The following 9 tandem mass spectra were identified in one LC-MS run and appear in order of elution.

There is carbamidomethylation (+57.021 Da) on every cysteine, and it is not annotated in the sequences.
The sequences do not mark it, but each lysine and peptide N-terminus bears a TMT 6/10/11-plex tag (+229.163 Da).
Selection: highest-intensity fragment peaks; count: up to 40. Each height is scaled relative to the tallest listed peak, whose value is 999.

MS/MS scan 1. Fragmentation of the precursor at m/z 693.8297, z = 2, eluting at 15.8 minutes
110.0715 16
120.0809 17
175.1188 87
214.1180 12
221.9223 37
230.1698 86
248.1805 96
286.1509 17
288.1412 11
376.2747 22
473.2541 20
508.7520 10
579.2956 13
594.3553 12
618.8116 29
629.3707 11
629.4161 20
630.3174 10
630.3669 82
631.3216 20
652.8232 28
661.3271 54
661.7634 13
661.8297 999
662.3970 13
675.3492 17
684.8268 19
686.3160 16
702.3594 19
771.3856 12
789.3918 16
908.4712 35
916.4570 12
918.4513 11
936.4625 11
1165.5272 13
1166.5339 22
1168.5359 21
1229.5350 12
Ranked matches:
- GGESAASFM(ox)ER | highly likely, 90%
PTMs: oxidation on M9
Assignments:
110.0715 16 ?
120.0809 17 imm F
175.1188 87 y1
214.1180 12 ?
221.9223 37 ?
230.1698 86 cleaved tag
248.1805 96 ?
286.1509 17 y2-18
288.1412 11 ?
376.2747 22 ?
473.2541 20 b3
508.7520 10 ?
579.2956 13 ?
594.3553 12 ?
618.8116 29 ?
629.3707 11 ?
629.4161 20 ?
630.3174 10 ?
630.3669 82 ?
631.3216 20 b5
652.8232 28 ?
661.3271 54 ?
661.7634 13 ?
661.8297 999 precursor-64^2
662.3970 13 ?
675.3492 17 ?
684.8268 19 precursor-18^2
686.3160 16 ?
702.3594 19 b6
771.3856 12 b7-18
789.3918 16 b7
908.4712 35 ?
916.4570 12 ?
918.4513 11 b8-18
936.4625 11 b8
1165.5272 13 ?
1166.5339 22 ?
1168.5359 21 ?
1229.5350 12 ?

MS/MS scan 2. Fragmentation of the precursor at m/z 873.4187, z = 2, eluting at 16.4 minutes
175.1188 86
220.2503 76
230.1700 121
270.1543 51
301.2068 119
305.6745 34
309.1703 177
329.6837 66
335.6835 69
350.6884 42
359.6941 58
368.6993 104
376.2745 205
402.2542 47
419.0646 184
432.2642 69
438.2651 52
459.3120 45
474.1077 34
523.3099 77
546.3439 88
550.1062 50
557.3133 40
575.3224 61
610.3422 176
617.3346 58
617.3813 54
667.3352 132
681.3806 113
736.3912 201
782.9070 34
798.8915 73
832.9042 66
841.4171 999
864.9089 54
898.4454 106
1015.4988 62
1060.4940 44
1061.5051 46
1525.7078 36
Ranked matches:
- AHNDANILCM(ox)GER | highly likely, 90%
PTMs: oxidation on M10
Assignments:
175.1188 86 y1
220.2503 76 ?
230.1700 121 cleaved tag
270.1543 51 ?
301.2068 119 b1
305.6745 34 ?
309.1703 177 ?
329.6837 66 ?
335.6835 69 ?
350.6884 42 ?
359.6941 58 ?
368.6993 104 ?
376.2745 205 ?
402.2542 47 ?
419.0646 184 ?
432.2642 69 ?
438.2651 52 b2
459.3120 45 ?
474.1077 34 ?
523.3099 77 ?
546.3439 88 ?
550.1062 50 ?
557.3133 40 ?
575.3224 61 ?
610.3422 176 ?
617.3346 58 ?
617.3813 54 ?
667.3352 132 b4
681.3806 113 ?
736.3912 201 ?
782.9070 34 ?
798.8915 73 ?
832.9042 66 ?
841.4171 999 precursor-64^2
864.9089 54 precursor-17^2
898.4454 106 ?
1015.4988 62 y9-64
1060.4940 44 ?
1061.5051 46 y9-18
1525.7078 36 ?

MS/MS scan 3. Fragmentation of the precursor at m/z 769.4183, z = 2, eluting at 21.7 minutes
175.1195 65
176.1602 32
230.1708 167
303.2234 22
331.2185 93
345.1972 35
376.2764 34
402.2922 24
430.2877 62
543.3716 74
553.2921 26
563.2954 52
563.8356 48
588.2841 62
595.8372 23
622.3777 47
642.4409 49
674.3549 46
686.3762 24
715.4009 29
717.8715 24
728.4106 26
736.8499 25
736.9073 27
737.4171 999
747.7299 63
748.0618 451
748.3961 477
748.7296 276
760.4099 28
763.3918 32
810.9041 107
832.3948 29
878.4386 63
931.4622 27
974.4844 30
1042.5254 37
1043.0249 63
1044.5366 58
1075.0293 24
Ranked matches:
- TVLVTGGTGSM(ox)GGR | highly likely, 90%
PTMs: oxidation on M11
Assignments:
175.1195 65 y1
176.1602 32 ?
230.1708 167 cleaved tag
303.2234 22 a1
331.2185 93 b1
345.1972 35 ?
376.2764 34 ?
402.2922 24 a2
430.2877 62 b2
543.3716 74 b3
553.2921 26 ?
563.2954 52 ?
563.8356 48 ?
588.2841 62 ?
595.8372 23 ?
622.3777 47 ?
642.4409 49 b4
674.3549 46 ?
686.3762 24 ?
715.4009 29 ?
717.8715 24 ?
728.4106 26 ?
736.8499 25 ?
736.9073 27 ?
737.4171 999 precursor-64^2
747.7299 63 ?
748.0618 451 ?
748.3961 477 ?
748.7296 276 ?
760.4099 28 precursor-18^2
763.3918 32 ?
810.9041 107 ?
832.3948 29 y10-64
878.4386 63 ?
931.4622 27 y11-64
974.4844 30 ?
1042.5254 37 ?
1043.0249 63 ?
1044.5366 58 ?
1075.0293 24 ?

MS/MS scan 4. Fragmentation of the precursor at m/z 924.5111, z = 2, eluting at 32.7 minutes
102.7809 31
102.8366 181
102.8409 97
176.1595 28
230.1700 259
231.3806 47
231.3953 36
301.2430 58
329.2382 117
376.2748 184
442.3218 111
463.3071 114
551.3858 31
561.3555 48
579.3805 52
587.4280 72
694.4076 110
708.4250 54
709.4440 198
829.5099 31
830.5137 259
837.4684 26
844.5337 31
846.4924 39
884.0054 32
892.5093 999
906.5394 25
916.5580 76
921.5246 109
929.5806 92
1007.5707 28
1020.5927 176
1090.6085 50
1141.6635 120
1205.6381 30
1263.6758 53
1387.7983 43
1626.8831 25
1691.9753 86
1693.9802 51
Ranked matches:
- VLHDM(ox)GLEFGQK | almost certain, 99%
PTMs: oxidation on M5
Assignments:
102.7809 31 ?
102.8366 181 ?
102.8409 97 ?
176.1595 28 ?
230.1700 259 cleaved tag
231.3806 47 ?
231.3953 36 ?
301.2430 58 a1
329.2382 117 b1
376.2748 184 y1
442.3218 111 b2
463.3071 114 ?
551.3858 31 a3
561.3555 48 y3
579.3805 52 b3
587.4280 72 ?
694.4076 110 b4
708.4250 54 y4
709.4440 198 ?
829.5099 31 ?
830.5137 259 ?
837.4684 26 y5
844.5337 31 ?
846.4924 39 ?
884.0054 32 ?
892.5093 999 precursor-64^2
906.5394 25 ?
916.5580 76 ?
921.5246 109 ?
929.5806 92 ?
1007.5707 28 y7
1020.5927 176 ?
1090.6085 50 y8-64
1141.6635 120 ?
1205.6381 30 y9-64
1263.6758 53 ?
1387.7983 43 ?
1626.8831 25 ?
1691.9753 86 ?
1693.9802 51 ?

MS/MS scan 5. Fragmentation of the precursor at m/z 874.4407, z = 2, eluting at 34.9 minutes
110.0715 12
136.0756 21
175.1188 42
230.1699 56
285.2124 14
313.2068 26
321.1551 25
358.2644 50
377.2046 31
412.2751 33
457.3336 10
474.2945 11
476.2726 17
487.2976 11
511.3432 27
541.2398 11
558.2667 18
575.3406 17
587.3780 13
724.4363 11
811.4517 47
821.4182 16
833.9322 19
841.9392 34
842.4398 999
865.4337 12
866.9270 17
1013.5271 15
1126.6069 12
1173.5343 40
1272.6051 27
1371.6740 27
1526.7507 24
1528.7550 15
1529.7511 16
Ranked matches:
- M(ox)VVGQDMAIGYYR | highly likely, 90%
PTMs: oxidation on M1
Assignments:
110.0715 12 ?
136.0756 21 imm Y
175.1188 42 y1
230.1699 56 cleaved tag
285.2124 14 ?
313.2068 26 ?
321.1551 25 y2-17
358.2644 50 ?
377.2046 31 b1
412.2751 33 b2-64
457.3336 10 ?
474.2945 11 ?
476.2726 17 b2
487.2976 11 ?
511.3432 27 b3-64
541.2398 11 y4-17
558.2667 18 y4
575.3406 17 b3
587.3780 13 ?
724.4363 11 ?
811.4517 47 b6-64
821.4182 16 ?
833.9322 19 ?
841.9392 34 ?
842.4398 999 precursor-64^2
865.4337 12 precursor-18^2
866.9270 17 ?
1013.5271 15 b8-64
1126.6069 12 b9-64
1173.5343 40 y10
1272.6051 27 y11
1371.6740 27 y12
1526.7507 24 ?
1528.7550 15 ?
1529.7511 16 ?

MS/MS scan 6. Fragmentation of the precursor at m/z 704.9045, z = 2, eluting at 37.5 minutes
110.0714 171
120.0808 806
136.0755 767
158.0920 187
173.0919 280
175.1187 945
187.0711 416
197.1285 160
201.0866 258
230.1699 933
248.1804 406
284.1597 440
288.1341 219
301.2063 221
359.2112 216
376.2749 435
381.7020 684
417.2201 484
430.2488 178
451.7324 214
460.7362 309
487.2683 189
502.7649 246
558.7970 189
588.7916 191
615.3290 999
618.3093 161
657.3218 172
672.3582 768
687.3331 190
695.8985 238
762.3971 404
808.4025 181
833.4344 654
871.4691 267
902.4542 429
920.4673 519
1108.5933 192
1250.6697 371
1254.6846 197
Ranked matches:
- AEGASYLTLVR | almost certain, 99%
PTMs: only the fixed ones
Assignments:
110.0714 171 ?
120.0808 806 ?
136.0755 767 imm Y
158.0920 187 y1-17
173.0919 280 ?
175.1187 945 y1
187.0711 416 ?
197.1285 160 ?
201.0866 258 ?
230.1699 933 cleaved tag
248.1804 406 ?
284.1597 440 ?
288.1341 219 ?
301.2063 221 b1
359.2112 216 ?
376.2749 435 ?
381.7020 684 ?
417.2201 484 ?
430.2488 178 b2
451.7324 214 ?
460.7362 309 ?
487.2683 189 b3
502.7649 246 ?
558.7970 189 ?
588.7916 191 ?
615.3290 999 ?
618.3093 161 ?
657.3218 172 ?
672.3582 768 ?
687.3331 190 ?
695.8985 238 precursor-18^2
762.3971 404 ?
808.4025 181 b6
833.4344 654 ?
871.4691 267 ?
902.4542 429 ?
920.4673 519 ?
1108.5933 192 y10
1250.6697 371 ?
1254.6846 197 ?

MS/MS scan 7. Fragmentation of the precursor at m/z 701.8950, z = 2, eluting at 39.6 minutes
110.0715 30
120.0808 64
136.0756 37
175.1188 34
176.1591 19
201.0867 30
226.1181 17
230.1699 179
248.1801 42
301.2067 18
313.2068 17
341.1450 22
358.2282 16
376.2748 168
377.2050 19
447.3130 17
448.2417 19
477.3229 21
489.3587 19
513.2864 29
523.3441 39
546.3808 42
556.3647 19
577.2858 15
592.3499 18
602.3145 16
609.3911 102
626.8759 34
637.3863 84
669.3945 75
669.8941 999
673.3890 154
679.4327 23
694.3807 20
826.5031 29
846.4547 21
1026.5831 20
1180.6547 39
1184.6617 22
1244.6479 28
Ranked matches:
- M(ox)AEFGVFK | almost certain, 99%
PTMs: oxidation on M1
Assignments:
110.0715 30 ?
120.0808 64 imm F
136.0756 37 ?
175.1188 34 ?
176.1591 19 ?
201.0867 30 ?
226.1181 17 ?
230.1699 179 cleaved tag
248.1801 42 ?
301.2067 18 ?
313.2068 17 ?
341.1450 22 ?
358.2282 16 ?
376.2748 168 y1
377.2050 19 b1
447.3130 17 ?
448.2417 19 b2
477.3229 21 ?
489.3587 19 ?
513.2864 29 b3-64
523.3441 39 y2
546.3808 42 ?
556.3647 19 ?
577.2858 15 b3
592.3499 18 ?
602.3145 16 ?
609.3911 102 ?
626.8759 34 ?
637.3863 84 ?
669.3945 75 ?
669.8941 999 precursor-64^2
673.3890 154 ?
679.4327 23 y4
694.3807 20 ?
826.5031 29 y5
846.4547 21 ?
1026.5831 20 y7
1180.6547 39 ?
1184.6617 22 ?
1244.6479 28 ?

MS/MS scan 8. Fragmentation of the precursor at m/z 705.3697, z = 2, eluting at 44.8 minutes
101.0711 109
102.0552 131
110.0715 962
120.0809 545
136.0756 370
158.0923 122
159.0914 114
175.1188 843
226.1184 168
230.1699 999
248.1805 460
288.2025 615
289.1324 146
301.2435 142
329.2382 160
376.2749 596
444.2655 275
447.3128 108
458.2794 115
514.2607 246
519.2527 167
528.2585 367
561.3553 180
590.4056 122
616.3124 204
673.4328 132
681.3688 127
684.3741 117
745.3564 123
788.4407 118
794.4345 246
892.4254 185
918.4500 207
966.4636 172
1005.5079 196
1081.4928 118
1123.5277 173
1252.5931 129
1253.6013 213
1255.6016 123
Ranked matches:
- VDGDEFLVMR | almost certain, 99%
PTMs: only the fixed ones
Assignments:
101.0711 109 ?
102.0552 131 imm E
110.0715 962 ?
120.0809 545 imm F
136.0756 370 ?
158.0923 122 y1-17
159.0914 114 ?
175.1188 843 y1
226.1184 168 ?
230.1699 999 cleaved tag
248.1805 460 ?
288.2025 615 ?
289.1324 146 y2-17
301.2435 142 a1
329.2382 160 b1
376.2749 596 ?
444.2655 275 b2
447.3128 108 ?
458.2794 115 ?
514.2607 246 ?
519.2527 167 ?
528.2585 367 ?
561.3553 180 ?
590.4056 122 ?
616.3124 204 b4
673.4328 132 ?
681.3688 127 ?
684.3741 117 ?
745.3564 123 b5
788.4407 118 ?
794.4345 246 ?
892.4254 185 b6
918.4500 207 ?
966.4636 172 y8
1005.5079 196 b7
1081.4928 118 y9
1123.5277 173 ?
1252.5931 129 ?
1253.6013 213 ?
1255.6016 123 ?

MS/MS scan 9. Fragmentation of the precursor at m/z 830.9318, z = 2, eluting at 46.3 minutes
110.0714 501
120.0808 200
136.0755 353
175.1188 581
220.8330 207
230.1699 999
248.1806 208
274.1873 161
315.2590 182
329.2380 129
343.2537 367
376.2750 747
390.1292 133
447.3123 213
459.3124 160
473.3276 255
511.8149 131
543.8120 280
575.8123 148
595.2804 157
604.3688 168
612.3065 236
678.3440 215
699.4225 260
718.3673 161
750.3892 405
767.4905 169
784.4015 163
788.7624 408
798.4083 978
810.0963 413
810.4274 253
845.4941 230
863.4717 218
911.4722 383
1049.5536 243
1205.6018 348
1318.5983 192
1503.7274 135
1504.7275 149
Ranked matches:
- LYEDLWPGGPER | highly likely, 90%
PTMs: only the fixed ones
Assignments:
110.0714 501 ?
120.0808 200 ?
136.0755 353 imm Y
175.1188 581 y1
220.8330 207 ?
230.1699 999 cleaved tag
248.1806 208 ?
274.1873 161 ?
315.2590 182 a1
329.2380 129 ?
343.2537 367 b1
376.2750 747 ?
390.1292 133 ?
447.3123 213 ?
459.3124 160 ?
473.3276 255 ?
511.8149 131 ?
543.8120 280 ?
575.8123 148 ?
595.2804 157 y6-17
604.3688 168 ?
612.3065 236 y6
678.3440 215 ?
699.4225 260 ?
718.3673 161 ?
750.3892 405 b4
767.4905 169 ?
784.4015 163 ?
788.7624 408 ?
798.4083 978 ?
810.0963 413 ?
810.4274 253 ?
845.4941 230 ?
863.4717 218 b5
911.4722 383 y8
1049.5536 243 b6
1205.6018 348 ?
1318.5983 192 y11
1503.7274 135 ?
1504.7275 149 ?

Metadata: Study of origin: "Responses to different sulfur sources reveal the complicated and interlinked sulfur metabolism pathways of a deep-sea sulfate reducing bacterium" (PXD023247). The sample was prepared from Oceanidesulfovibrio marinus. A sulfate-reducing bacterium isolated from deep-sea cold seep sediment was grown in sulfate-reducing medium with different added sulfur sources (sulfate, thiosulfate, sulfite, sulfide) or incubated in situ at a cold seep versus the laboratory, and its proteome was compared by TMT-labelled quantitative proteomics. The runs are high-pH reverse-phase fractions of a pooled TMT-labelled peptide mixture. Sample conditions: run type: fraction series; strain: CS1; material: cells. Digested with trypsin. Data were collected with HCD fragmentation on Q Exactive Plus.